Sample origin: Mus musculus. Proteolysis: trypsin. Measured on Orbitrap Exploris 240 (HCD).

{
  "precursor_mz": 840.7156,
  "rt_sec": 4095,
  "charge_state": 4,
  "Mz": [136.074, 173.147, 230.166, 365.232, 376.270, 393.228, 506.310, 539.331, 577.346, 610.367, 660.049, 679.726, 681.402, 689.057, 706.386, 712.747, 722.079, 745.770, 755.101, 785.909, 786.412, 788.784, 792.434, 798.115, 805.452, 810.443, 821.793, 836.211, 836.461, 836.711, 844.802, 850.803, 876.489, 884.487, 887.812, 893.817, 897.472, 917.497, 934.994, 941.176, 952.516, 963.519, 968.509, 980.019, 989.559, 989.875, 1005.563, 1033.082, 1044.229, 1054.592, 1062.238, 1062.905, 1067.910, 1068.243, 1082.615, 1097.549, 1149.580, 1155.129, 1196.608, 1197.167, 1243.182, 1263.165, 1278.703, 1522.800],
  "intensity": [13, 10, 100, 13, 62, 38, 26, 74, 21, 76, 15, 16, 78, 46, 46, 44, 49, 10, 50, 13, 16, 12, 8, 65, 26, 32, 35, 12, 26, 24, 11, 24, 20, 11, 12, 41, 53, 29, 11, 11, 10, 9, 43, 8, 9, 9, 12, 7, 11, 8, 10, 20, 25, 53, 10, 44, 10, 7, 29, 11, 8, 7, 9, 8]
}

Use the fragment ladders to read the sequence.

In neutral form, the 4+ precursor at m/z 840.7156 has a mass of 3358.833 Da.

y series, read from the C-terminus, starting from water plus a proton (19.018):
y1 376.270: +357.252 = K(+229.16)
y2 539.331: +163.061 = Y
y3 610.367: +71.036 = A
y4 681.402: +71.035 = A
y5 810.443: +129.041 = E
y6 897.472: +87.029 = S
y7 968.509: +71.037 = A
y8 1097.549: +129.040 = E
y9 1196.608: +99.059 = V
The gap from the last y ion to the whole peptide (MH+) is 2163.23, which corresponds to an unassigned stretch

Here is the b series, read from the N-terminus and starting from a proton (1.007):
b1 393.228: +392.221 = Y with the terminal +229.16
b2 506.310: +113.082 = L/I
b3 577.346: +71.036 = A
b4 706.386: +129.040 = E
b5 805.452: +99.066 = V
b6 876.489: +71.037 = A
b7 963.519: +87.030 = S
b 1149.580: +186.061 = possibly W, or A + D, or E + G (order not shown)

b 1149.580 plus y 1196.608 differs from the neutral mass plus two protons by 1014.66 = an unassigned stretch

That gives [TMT6plex]-YLAEVAS{186.061}{1014.66}VEASEAAYK[TMT6plex]; these steps do not settle the rest. L stands for leucine or isoleucine, which have the same mass.

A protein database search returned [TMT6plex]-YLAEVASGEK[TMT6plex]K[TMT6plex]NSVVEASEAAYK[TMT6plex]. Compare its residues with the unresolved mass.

186.061: GE, 186.064 by calculation
1014.66: K[TMT6plex]K[TMT6plex]NSV, 1014.659 by calculation
The whole peptide comes to 3358.880 Da, against 3358.833 measured.

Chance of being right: 0.99
Fragment annotation: y1 (376.270), y2 (539.331), y3 (610.367), y4 (681.402), y5 (810.443), y6 (897.472), y7 (968.509), y8 (1097.549), y9 (1196.608), y22+++ (989.875), b1 (393.228), b2 (506.310), b3 (577.346), b4 (706.386), b5 (805.452), b6 (876.489), b7 (963.519), b9 (1149.580), b12++ (989.559), b12+++ (660.049), b13++ (1033.082), b13+++ (689.057), b14++ (1082.615), b14+++ (722.079), b15+++ (755.101), b16+++ (798.115), b17+++ (821.793), b18+++ (850.803), b19+++ (893.817), b20+++ (917.497), b21+++ (941.176), y5-H2O (792.434), a1 (365.232), precursor-H2O++++ (836.211), precursor-NH3++++ (836.461), imm. Y (136.074), cleaved tag (230.166), precursor-NH3++++ iso1 (836.711)